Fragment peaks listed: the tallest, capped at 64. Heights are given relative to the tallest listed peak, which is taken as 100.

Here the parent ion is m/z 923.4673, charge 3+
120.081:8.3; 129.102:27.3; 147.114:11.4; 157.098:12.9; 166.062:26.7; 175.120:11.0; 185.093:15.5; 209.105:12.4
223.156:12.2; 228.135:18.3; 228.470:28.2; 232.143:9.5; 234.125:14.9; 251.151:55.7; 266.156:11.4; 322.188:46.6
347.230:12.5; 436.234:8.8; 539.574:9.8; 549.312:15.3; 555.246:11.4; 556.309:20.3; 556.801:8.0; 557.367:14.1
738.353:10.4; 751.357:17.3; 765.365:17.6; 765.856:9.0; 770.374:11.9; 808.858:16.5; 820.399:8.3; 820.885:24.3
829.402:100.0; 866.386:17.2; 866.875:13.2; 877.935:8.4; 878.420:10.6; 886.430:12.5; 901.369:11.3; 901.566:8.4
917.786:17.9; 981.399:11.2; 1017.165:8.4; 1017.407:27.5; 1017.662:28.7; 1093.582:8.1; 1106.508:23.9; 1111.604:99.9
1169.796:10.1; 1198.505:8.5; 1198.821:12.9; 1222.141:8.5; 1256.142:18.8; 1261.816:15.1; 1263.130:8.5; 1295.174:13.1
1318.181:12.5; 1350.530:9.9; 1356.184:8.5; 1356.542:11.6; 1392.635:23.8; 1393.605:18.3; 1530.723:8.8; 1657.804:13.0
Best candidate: RSEAEEAITSFNGHKPPGSSEPITVK - fairly high, 90%
Theoretical neutral mass: 2767.3777 Da; Matched intensity: 41%; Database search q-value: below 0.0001; Neutral mass: 2767.380 Da; Order taken from the database: R1-S2, E3-I8, T9-G13, P17-E21, P22-I23, T24-V25
Peak identities: b(15)^2 (829.402), y(11) (1111.604), y(1)-H2O (129.102), b(15)-NH3^2 (820.885), b(21)^2 (1106.508), b(13) (1392.635), y(11)^2 (556.309), p-NH3^3 (917.786), b(14)^2 (765.365), y(5) (557.367), b(15) (1657.804), b(8) (886.430), y(3) (347.230), y(1) (147.114), b(5)-H2O (555.246), y(24)^2 (1263.130), b(16)^2 (877.935), imm F (120.081), b(15)-H2O^2 (820.399), y(11)-H2O (1093.582)

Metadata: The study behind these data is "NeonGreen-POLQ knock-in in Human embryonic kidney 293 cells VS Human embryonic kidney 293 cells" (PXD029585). The sample was prepared from Homo sapiens. Nuclear extracts (5 mg) immunoprecipitated with mNeonGreen-Trap magnetic agarose beads, on-bead trypsin/LysC digestion, C18 StageTip desalting; label-free nanoLC-MS/MS on Orbitrap Exploris 480. The sample: strain: HEK-293T; material: nuclear extract; extract: mNeonGreen-Trap immunoprecipitation. The proteins had been digested by trypsin. Instrument: Orbitrap Exploris 480; fragmentation: HCD.